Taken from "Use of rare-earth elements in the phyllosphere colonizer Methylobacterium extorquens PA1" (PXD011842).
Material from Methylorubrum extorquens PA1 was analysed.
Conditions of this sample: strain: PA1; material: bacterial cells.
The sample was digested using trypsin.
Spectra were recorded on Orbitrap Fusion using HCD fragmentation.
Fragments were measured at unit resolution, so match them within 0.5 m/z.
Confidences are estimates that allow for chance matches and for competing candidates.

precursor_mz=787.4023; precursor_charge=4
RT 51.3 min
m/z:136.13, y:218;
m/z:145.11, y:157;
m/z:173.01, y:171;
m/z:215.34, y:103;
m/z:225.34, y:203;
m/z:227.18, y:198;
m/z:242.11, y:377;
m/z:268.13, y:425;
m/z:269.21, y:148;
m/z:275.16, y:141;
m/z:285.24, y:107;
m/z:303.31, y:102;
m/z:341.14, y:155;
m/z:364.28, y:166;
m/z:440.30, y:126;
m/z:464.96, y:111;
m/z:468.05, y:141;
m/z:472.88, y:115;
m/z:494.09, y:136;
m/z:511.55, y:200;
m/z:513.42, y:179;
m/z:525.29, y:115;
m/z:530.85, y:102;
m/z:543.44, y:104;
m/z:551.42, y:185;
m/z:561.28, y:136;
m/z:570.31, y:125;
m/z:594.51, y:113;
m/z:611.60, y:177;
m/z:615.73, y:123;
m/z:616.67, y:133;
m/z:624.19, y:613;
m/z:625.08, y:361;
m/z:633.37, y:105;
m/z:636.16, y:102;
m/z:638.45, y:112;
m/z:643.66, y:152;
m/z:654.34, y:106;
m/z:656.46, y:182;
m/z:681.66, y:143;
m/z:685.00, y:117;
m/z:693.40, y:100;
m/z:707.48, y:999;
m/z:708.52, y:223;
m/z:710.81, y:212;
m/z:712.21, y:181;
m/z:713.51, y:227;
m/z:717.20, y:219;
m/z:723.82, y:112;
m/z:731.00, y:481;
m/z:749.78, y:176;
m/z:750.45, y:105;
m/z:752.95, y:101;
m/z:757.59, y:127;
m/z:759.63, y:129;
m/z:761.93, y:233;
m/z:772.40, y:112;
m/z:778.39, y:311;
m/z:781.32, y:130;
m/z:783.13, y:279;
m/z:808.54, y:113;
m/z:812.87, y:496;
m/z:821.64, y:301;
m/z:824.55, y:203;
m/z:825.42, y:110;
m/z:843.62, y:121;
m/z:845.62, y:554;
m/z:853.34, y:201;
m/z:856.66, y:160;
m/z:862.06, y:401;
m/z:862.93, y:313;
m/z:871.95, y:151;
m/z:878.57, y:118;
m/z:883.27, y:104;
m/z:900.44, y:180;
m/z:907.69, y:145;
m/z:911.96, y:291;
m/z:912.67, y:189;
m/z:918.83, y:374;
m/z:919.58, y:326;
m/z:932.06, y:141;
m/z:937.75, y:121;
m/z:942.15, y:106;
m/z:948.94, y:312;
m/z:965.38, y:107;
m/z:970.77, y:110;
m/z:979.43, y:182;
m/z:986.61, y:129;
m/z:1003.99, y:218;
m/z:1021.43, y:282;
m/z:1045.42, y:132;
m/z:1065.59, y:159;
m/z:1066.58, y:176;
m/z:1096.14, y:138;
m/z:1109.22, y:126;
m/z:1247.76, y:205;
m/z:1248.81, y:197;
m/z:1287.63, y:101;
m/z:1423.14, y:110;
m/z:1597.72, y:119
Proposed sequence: ATLQSLADLNRANTQTSNPENEAPVHVQK (99%)
Calculated mass: 3145.5752 Da; Bonds covered: 10 of 28
Assignments: 275.16 is y_2, 707.48 is y_6, 778.39 is y_7, 1021.43 is y_9, 1247.76 is y_11, 624.19 is y_11²⁺, 821.64 is y_22³⁺, 911.96 is y_25³⁺, 173.01 is b_2, 685.00 is b_13²⁺, 1597.72 is b_15, 268.13 is b_3-H2O, 145.11 is a_2, 708.52 is y_6 iso1, 1248.81 is y_11 iso1